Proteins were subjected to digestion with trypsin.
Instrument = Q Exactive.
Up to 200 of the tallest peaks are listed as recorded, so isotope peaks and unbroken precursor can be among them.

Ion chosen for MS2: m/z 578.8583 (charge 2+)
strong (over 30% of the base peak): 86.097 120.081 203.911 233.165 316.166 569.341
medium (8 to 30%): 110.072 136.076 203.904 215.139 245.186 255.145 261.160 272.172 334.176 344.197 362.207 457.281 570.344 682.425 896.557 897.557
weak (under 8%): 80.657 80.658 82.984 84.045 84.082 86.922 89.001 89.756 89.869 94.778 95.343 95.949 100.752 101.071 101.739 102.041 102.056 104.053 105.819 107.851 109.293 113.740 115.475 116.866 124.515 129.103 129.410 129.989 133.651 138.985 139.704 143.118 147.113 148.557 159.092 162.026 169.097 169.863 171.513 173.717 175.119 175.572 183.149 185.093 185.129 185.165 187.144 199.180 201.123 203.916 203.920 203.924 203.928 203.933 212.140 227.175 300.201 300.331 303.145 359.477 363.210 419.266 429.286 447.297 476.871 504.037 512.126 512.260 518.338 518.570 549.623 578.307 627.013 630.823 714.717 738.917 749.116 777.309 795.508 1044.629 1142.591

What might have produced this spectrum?
IFTLIPSIPR
Est. probability: 99%

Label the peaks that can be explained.
- imm. L/I, 86.097
- imm. F, 120.081
- y1+, 175.119
- int. PS, 185.093
- int. TL-CO, 187.144
- int. LI-CO, 199.180
- int. SI, 201.123
- int. TL, 215.139
- int. LI, 227.175
- a2+, 233.165
- y2-NH3+, 255.145
- b2+, 261.160
- y2+, 272.172
- b3-H2O+, 344.197
- b3+, 362.207
- b3+ iso1, 363.210
- b4-H2O+, 457.281
- y5+, 569.341
- y5+ iso1, 570.344
- y6+, 682.425
- y7+, 795.508
- y8+, 896.557
- y8+ iso1, 897.557

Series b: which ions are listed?
b2 and b3.

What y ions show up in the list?
y1, y2, y5, y6, y7 and y8.

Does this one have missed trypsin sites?
None were missed.